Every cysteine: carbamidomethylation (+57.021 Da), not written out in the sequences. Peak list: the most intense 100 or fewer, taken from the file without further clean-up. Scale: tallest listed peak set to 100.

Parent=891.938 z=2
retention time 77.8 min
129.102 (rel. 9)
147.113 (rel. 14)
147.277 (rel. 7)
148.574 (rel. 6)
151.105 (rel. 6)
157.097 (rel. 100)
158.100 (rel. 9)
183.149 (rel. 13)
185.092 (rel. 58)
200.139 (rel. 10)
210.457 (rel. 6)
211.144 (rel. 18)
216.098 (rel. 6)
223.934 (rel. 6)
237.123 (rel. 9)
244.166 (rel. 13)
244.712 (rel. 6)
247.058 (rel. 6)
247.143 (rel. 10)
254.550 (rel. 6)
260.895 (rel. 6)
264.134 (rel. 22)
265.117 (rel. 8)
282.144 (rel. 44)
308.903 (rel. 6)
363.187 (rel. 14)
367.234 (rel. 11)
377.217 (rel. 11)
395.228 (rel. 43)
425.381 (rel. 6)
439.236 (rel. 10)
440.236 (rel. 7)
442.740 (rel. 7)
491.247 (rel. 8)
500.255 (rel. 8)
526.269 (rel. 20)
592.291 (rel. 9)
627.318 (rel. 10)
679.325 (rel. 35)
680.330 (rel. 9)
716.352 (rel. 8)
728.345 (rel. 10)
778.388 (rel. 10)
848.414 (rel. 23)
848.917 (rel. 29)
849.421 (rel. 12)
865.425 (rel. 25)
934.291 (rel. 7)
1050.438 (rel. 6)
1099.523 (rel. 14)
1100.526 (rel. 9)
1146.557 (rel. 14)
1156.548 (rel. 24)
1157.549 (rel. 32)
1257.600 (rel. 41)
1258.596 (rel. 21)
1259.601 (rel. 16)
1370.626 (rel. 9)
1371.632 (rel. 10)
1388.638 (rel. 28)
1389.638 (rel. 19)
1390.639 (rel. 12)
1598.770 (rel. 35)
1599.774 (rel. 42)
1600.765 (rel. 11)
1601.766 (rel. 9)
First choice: SPPLMTGSFSVSTQSEK
Confidence: 90%
Modifications: none
Protein: Ependymin (A0A8P4KG58)
Position in protein: 24-40
Organism: Dicentrarchus labrax
Order not shown by the fragments: S8-F9, S15-E16
Annotated peaks: 147.113 y1 +K | 363.187 y3 +SE | 491.247 y4 +Q | 592.291 y5 +T | 679.325 y6 +S | 778.388 y7 +V | 865.425 y8 +S | 1099.523 y10 +SF | 1156.548 y11 +G | 1257.600 y12 +T | 1388.638 y13 +M | 1598.770 y15 +PL | 848.414 y16²⁺ +P | 185.092 b2 +SP | 282.144 b3 +P | 395.228 b4 +L | 526.269 b5 +M | 627.318 b6 +T | 129.102 y1-H2O | 1370.626 y13-H2O | 264.134 b3-H2O | 377.217 b4-H2O | 157.097 a2 | 367.234 a4 | 183.149 internal PL-CO | 211.144 internal PL | 216.098 internal QS | 439.236 internal PPLM | 500.255 internal PLMTG | 158.100 a2 isotope | 680.330 y6 isotope | 848.917 y16²⁺ isotope | 849.421 y16²⁺ 2nd isotope | 1100.526 y10 isotope | 1157.549 y11 isotope | 1258.596 y12 isotope | 1259.601 y12 2nd isotope | 1371.632 y13-H2O isotope | 1389.638 y13 isotope | 1390.639 y13 2nd isotope | 1599.774 y15 isotope | 1600.765 y15 2nd isotope | 1601.766 y15 3rd isotope

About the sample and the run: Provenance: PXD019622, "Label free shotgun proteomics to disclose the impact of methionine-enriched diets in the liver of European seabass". The sample material stems from Dicentrarchus labrax. Recorded for this sample: material: liver; time: 85 days of feeding. The enzyme used for digestion was trypsin. Acquisition instrument: Q Exactive.